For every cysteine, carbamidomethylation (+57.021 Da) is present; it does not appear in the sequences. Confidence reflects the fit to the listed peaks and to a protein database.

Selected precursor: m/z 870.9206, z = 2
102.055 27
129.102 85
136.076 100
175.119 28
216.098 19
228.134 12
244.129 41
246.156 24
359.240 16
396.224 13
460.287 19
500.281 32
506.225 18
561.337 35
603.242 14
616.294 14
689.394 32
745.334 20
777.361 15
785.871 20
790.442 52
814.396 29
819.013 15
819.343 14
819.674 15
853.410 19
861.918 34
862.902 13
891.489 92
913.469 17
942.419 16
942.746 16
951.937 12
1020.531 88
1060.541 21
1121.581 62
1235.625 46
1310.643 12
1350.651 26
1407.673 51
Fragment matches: 175.119 y1 +R | 246.156 y2 +A | 359.240 y3 +L | 460.287 y4 +T | 561.337 y5 +T | 689.394 y6 +Q | 790.442 y7 +T | 891.489 y8 +T | 1020.531 y9 +E | 1121.581 y10 +T | 1235.625 y11 +N | 1350.651 y12 +D | 1407.673 y13 +G | 785.871 y14++ +Y | 506.225 b5 | 777.361 y14-NH3++ | 603.242 b6-NH3 | 861.918 precursor-H2O++ | 102.055 imm(E) | 136.076 imm(Y)
Peptide: LGYGDNTETTQTTLAR [near certain]
Monoisotopic mass: 1739.8326 Da
Mass error: -3.4 ppm
Intensity explained: 65%
Cleavages seen: 14 of 15
Measured neutral mass: 1739.827 Da
Residues whose order the peaks leave open: L1-G2
Likely co-fragmented peptide: SQSESYFVDAQPQQK [z=2] - 216.098 b2 | 500.281 y4 | 913.469 y8 | 1060.541 y9 | 1310.643 y11

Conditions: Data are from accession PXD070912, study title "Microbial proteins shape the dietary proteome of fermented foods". For digestion, trypsin was used. Acquisition details: instrument Orbitrap Exploris 480, fragmentation HCD.